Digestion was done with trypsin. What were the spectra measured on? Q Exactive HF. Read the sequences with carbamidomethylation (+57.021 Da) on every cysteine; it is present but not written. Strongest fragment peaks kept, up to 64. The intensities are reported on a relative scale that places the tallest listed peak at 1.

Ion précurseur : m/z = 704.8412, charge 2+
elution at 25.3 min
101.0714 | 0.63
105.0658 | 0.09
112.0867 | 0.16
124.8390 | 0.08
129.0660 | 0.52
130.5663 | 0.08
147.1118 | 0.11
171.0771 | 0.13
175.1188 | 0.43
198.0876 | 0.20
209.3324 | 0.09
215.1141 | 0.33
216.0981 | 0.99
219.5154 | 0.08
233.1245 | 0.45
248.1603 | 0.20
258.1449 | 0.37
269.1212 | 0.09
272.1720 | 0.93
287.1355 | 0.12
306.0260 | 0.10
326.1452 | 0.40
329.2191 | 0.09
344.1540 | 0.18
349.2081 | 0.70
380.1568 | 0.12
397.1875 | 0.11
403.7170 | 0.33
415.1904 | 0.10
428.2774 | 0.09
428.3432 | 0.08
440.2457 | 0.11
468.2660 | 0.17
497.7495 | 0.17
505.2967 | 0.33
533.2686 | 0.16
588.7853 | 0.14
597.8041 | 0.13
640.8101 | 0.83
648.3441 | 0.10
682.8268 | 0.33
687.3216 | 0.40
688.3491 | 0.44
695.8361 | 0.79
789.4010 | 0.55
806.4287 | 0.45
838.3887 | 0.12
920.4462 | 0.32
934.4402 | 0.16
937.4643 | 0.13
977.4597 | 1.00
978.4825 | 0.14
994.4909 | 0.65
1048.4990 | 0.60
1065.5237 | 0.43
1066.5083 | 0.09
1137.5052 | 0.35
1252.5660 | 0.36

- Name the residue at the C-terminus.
  R, that is, arginine.

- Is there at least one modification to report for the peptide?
  No modification to report.

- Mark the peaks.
  175.1188: y1 | 272.1720: y2 | 428.2774: y3 | 806.4287: y7 | 403.7170: y7++ | 937.4643: y8 | 994.4909: y9 | 497.7495: y9++ | 1065.5237: y10 | 533.2686: y10++ | 640.8101: y12++ | 129.0660: b2 | 216.0981: b3 | 344.1540: b4 | 415.1904: b5 | 1137.5052: b12 | 468.2660: y4-NH3 | 688.3491: y6-NH3 | 789.4010: y7-NH3 | 920.4462: y8-NH3 | 977.4597: y9-NH3 | 1048.4990: y10-NH3 | 588.7853: y11-NH3++ | 198.0876: b3-H2O | 326.1452: b4-H2O | 397.1875: b5-H2O | 101.0714: a2 | 695.8361: p-H2O++ | 287.1355: internal ASQ | 112.0867: imm. R-NH3

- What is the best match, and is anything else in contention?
  GASQAGMTGYGRPR (confidence 0.99)

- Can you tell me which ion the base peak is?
  m/z: 977.4597 | Ion: y9-NH3 | Description: the last 9 residues (GMTGYGRPR), charge 1+ after loss of ammonia